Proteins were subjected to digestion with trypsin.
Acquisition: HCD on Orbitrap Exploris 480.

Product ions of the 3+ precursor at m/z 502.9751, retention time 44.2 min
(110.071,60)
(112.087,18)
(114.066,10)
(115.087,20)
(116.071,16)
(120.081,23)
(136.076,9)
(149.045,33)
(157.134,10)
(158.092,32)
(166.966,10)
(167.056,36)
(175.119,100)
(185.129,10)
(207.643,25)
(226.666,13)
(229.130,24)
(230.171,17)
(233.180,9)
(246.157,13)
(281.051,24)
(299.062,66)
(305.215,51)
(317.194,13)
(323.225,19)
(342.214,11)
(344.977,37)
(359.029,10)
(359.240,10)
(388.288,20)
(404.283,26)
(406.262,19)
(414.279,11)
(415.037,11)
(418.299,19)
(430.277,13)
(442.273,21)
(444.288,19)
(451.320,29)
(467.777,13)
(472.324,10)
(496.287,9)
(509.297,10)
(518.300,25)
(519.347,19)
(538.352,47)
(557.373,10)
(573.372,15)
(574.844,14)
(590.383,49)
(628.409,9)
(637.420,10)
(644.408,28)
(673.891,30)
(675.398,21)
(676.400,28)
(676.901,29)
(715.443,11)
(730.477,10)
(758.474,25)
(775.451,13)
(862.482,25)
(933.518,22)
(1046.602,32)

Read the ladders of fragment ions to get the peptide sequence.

The precursor's neutral mass is 1505.903 Da, given m/z 502.9751 and charge 3+.

Here is the y series, read from the C-terminus and starting from water plus a proton (19.018):
y1 175.119: +156.101 = R
y2 246.157: +71.038 = A
y3 359.240: +113.083 = L/I
y4 472.324: +113.084 = L/I
y5 573.372: +101.048 = T
y6 644.408: +71.036 = A
y7 775.451: +131.043 = M
y8 862.482: +87.031 = S
y9 933.518: +71.036 = A
y10 1046.602: +113.084 = L/I
MH+ - last y ion: 460.31 = R with the terminal +304.21

Calculated mass 1505.904 Da; matched peptide (+304.21)-RLASMATLLAR. The masses do not tell L from I, so that choice is not read from the ladders.

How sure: 99%
Assigned peaks:
175.119	y1
305.215	cleaved tag
1046.602	y10
158.092	y1-NH3
644.408	y6
518.300	b7^2
862.482	y8
229.130	y2-NH3
933.518	y9
323.225	b3^2
112.087	imm R-NH3
573.372	y5
574.844	b8^2
775.451	y7
467.777	b6^2
246.157	y2
342.214	y3-NH3
715.443	b4-NH3
472.324	y4
359.240	y3
509.297	b7-H2O^2
557.373	b2-NH3
628.409	b3-NH3